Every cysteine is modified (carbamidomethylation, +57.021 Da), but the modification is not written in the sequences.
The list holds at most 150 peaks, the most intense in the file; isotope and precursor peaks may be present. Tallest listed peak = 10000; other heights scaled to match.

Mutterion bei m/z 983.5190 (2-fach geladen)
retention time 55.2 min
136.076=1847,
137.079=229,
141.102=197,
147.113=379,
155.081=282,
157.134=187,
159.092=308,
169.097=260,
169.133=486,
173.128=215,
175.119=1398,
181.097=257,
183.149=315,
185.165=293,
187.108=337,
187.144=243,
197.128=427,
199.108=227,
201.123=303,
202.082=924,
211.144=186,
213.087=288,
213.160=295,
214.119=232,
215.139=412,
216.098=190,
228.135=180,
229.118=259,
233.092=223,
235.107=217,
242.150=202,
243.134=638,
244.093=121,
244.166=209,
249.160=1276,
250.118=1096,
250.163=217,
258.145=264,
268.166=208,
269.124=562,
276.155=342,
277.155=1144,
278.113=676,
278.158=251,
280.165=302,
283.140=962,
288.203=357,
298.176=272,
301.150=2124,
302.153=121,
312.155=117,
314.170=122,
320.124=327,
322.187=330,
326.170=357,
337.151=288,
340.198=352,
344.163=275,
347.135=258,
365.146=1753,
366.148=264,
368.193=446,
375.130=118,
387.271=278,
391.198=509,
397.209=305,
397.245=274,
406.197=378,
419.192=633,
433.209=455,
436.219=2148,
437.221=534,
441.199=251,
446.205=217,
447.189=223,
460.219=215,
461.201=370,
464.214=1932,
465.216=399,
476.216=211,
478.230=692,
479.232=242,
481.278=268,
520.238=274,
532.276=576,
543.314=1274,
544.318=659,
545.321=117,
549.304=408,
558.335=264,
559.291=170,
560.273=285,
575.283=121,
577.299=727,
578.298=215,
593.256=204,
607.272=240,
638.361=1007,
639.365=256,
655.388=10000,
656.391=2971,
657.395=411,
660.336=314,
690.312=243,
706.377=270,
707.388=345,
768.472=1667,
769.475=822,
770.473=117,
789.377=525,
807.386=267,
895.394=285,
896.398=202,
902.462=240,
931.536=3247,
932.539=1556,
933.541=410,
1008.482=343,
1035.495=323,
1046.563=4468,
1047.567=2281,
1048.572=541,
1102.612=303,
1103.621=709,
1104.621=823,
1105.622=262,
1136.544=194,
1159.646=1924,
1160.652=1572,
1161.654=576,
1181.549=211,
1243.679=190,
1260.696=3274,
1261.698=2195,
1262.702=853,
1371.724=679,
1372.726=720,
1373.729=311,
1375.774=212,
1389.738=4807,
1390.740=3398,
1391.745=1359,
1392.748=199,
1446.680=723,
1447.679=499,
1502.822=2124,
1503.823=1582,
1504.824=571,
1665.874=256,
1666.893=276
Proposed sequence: VSNYIETLDYIPGNVLR
Estimated confidence: 99%
Mods: none; Calculated monoisotopic mass: 1965.0207 Da; Matched intensity: 82%; Cleavages seen: 14 of 16; Protein's organism: Acetivibrio thermocellus; Observed mass: 1965.023 Da
Fragment ions: {"136.076": "Imm-Y", "137.079": "Imm-Y isotope", "155.081": "PG internal", "169.097": "b2-H2O", "175.119": "y1", "183.149": "IP-CO internal", "185.165": "VL-CO internal", "187.108": "b2", "187.144": "TL-CO internal", "197.128": "TL-H2O internal", "201.123": "LD-CO internal", "202.082": "SN internal", "211.144": "IP internal", "213.160": "VL internal", "214.119": "NV internal", "215.139": "TL internal", "229.118": "LD internal", "243.134": "IE internal", "249.160": "YI-CO internal", "250.118": "NY-CO internal", "250.163": "YI-CO internal isotope", "268.166": "IPG internal", "269.124": "PGN internal", "277.155": "YI internal", "278.113": "NY internal", "278.158": "YI internal isotope", "283.140": "b3-H2O", "288.203": "y2", "301.150": "b3", "302.153": "b3 isotope", "347.135": "SNY-H2O internal", "365.146": "SNY internal", "366.148": "SNY internal isotope", "368.193": "PGNV internal", "387.271": "y3", "391.198": "NYI internal", "406.197": "YIE internal", "436.219": "a4", "437.221": "a4 isotope", "446.205": "b4-H2O", "447.189": "b4-NH3", "464.214": "b4", "465.216": "b4 isotope", "478.230": "SNYI internal", "479.232": "SNYI internal isotope", "481.278": "PGNVL internal", "520.238": "NYIE internal", "549.304": "a5", "558.335": "y5", "559.291": "b5-H2O", "560.273": "b5-NH3", "577.299": "b5", "578.298": "b5 isotope", "638.361": "y6-NH3", "639.365": "y6-NH3 isotope", "655.388": "y6", "656.391": "y6 isotope", "657.395": "y6 2nd isotope", "768.472": "y7", "769.475": "y7 isotope", "770.473": "y7 2nd isotope", "789.377": "b7-H2O", "807.386": "b7", "902.462": "b8-H2O", "931.536": "y8", "932.539": "y8 isotope", "933.541": "y8 2nd isotope", "1035.495": "b9", "1046.563": "y9", "1047.567": "y9 isotope", "1048.572": "y9 2nd isotope", "1159.646": "y10", "1160.652": "y10 isotope", "1161.654": "y10 2nd isotope", "1260.696": "y11", "1261.698": "y11 isotope", "1262.702": "y11 2nd isotope", "1371.724": "y12-H2O", "1372.726": "y12-H2O isotope", "1373.729": "y12-H2O 2nd isotope", "1389.738": "y12", "1390.740": "y12 isotope", "1391.745": "y12 2nd isotope", "1392.748": "y12 3rd isotope", "1502.822": "y13", "1503.823": "y13 isotope", "1504.824": "y13 2nd isotope", "1665.874": "y14"}

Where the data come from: A cellulose-degrading, methane-producing microbial consortium (SEM1b) enriched from a biogas reactor was grown on spruce cellulose and sampled over its life cycle at eight time points in triplicate flasks. Metaproteomics, with metatranscriptomics and metabolomics, was used to estimate absolute protein and RNA levels and protein-to-RNA ratios per population over time. Sample details: organism: SEM1b microbial consortium (Ruminiclostridium thermocellum, Coprothermobacter proteolyticus, Methanothermobacter thermautotrophicus and others); material: cells from culture; medium: spruce cellulose medium; time: 23 h. Digestion protease: trypsin. Data were collected with HCD fragmentation on Q Exactive.